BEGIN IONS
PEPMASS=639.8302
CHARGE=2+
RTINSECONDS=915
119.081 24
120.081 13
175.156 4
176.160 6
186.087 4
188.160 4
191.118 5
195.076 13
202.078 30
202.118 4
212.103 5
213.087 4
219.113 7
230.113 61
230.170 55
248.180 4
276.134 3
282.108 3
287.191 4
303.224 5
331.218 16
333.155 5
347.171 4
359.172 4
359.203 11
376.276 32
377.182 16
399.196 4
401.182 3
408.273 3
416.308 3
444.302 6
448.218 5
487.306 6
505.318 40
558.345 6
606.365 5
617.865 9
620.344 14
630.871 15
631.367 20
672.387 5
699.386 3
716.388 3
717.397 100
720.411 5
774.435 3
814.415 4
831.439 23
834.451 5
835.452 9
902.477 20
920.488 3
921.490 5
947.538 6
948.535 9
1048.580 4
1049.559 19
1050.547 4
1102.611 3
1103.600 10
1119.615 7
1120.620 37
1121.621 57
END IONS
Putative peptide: TQFANPDEK(+229.16)
Posterior probability: 0.99
Modified residues: a TMT 6/10/11-plex tag on K9; Chemical formula: C53[13C]4H88N13[15N]O19; Monoisotopic mass: 1277.6455 Da; Bond coverage: 7 of 8; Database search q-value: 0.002; Measured neutral mass: 1277.646 Da
Ions assigned: imm(F) 120.081; int(AN) 186.087; int(FA-CO) 191.118; a2 202.118; b2-H2O 212.103; b2-NH3 213.087; int(FA) 219.113; b2 230.113; cleaved tag 230.170; int(QF) 276.134; int(FAN) 333.155; int(QFA) 347.171; b3-H2O 359.172; y4^2+ 359.203; y1 376.276; b3 377.182; b4 448.218; y2-H2O 487.306; y2 505.318; y3 620.344; y4-H2O 699.386; y4 717.397; y5-NH3 814.415; y5 831.439; y6 902.477

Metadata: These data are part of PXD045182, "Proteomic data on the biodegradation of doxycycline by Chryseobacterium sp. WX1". The sample was sourced from Chryseobacterium sp. P567. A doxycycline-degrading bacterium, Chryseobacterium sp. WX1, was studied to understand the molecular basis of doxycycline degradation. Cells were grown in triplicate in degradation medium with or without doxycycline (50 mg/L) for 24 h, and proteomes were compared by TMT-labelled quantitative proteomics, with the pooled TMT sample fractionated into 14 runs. The sample: strain: WX1; material: cells; time: 24 h; medium: doxycycline degradation medium. Protein cleavage by trypsin. Mass spectrometer: Orbitrap Exploris 480. Fragmentation method: HCD.